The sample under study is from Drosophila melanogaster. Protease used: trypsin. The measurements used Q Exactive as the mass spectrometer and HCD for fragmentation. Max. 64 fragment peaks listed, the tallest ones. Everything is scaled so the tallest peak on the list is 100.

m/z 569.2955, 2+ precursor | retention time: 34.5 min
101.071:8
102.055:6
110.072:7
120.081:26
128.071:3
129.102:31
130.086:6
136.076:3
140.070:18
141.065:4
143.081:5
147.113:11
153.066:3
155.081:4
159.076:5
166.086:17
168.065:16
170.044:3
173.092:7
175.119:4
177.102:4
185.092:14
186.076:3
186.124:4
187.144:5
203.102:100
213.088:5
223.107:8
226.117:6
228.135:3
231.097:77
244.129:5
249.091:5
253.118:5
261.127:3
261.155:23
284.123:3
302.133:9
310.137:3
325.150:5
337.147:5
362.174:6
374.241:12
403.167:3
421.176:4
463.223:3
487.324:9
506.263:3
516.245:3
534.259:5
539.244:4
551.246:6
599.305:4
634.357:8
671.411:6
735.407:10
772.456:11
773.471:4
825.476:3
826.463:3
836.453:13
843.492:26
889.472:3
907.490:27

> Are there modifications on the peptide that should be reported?
Yes, modified as follows: oxidation on M6.

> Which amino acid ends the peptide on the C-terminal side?
The residue is lysine (K).

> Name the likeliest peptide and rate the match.
TEATTM[Oxidation]LLNK (99%)

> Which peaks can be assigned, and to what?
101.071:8 n/a
102.055:6 imm E
110.072:7 n/a
120.081:26 n/a
128.071:3 n/a
129.102:31 y1-H2O
130.086:6 y1-NH3
136.076:3 n/a
140.070:18 n/a
141.065:4 n/a
143.081:5 n/a
147.113:11 y1
153.066:3 n/a
155.081:4 internal AT-H2O
159.076:5 n/a
166.086:17 n/a
168.065:16 n/a
170.044:3 n/a
173.092:7 internal AT
175.119:4 n/a
177.102:4 n/a
185.092:14 n/a
186.076:3 n/a
186.124:4 n/a
187.144:5 n/a
203.102:100 a2
213.088:5 b2-H2O
223.107:8 n/a
226.117:6 n/a
228.135:3 internal LN
231.097:77 b2
244.129:5 y2-NH3
249.091:5 internal TM[Oxidation]
253.118:5 n/a
261.127:3 internal M[Oxidation]L
261.155:23 y2
284.123:3 b3-H2O
302.133:9 b3
310.137:3 n/a
325.150:5 n/a
337.147:5 n/a
362.174:6 internal TM[Oxidation]L
374.241:12 y3
403.167:3 n/a
421.176:4 internal ATTM[Oxidation]
463.223:3 internal TTM[Oxidation]L
487.324:9 y4
506.263:3 n/a
516.245:3 n/a
534.259:5 n/a
539.244:4 n/a
551.246:6 n/a
599.305:4 n/a
634.357:8 y5
671.411:6 y6-CH4SO
735.407:10 y6
772.456:11 y7-CH4SO
773.471:4 n/a
825.476:3 n/a
826.463:3 n/a
836.453:13 y7
843.492:26 y8-CH4SO
889.472:3 y8-H2O
907.490:27 y8

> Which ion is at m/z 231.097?
m/z 231.097 is identified as b2, representing the first 2 residues (TE), charge 1+.

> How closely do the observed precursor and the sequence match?
The error is +1.5 ppm, given a calculated m/z of 569.2946.

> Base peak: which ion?
m/z 203.102 is assigned as a2, that is, the first 2 residues (TE), charge 1+, minus CO.

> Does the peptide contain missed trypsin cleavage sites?
No missed cleavages.